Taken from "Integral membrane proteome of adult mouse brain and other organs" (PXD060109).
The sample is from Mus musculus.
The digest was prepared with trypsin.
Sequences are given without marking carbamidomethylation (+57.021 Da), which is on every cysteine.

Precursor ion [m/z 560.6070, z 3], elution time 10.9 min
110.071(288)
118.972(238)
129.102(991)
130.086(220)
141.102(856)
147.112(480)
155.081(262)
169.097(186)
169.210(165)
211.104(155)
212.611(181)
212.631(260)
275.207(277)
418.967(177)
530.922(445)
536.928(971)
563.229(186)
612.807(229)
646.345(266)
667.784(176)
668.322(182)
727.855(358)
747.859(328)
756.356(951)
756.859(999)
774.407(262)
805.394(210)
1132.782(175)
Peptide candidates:
- APGTEGQQHQANGEKK 0.90
Mods: none
Chemical formula: C68H110N24O26
Theoretical neutral mass: 1678.8023 Da
Error: -1.9 ppm
Bonds covered: 8 of 15
Protein match: Protein lifeguard 2 (Faim2, Q8K097)
Protein positions: 12-27
Observed mass: 1678.799 Da
Peak annotations: 110.071 is imm H; 129.102 is y1-H2O; 130.086 is y1-NH3; 141.102 is a2; 147.112 is y1; 155.081 is PG internal; 169.097 is b2; 275.207 is y2; 536.928 is y15(3+); 612.807 is y11(2+); 646.345 is y6; 668.322 is y12-H2O(2+); 727.855 is y13(2+); 747.859 is y14-NH3(2+); 756.356 is y14(2+); 756.859 is y14(2+)+i; 774.407 is y7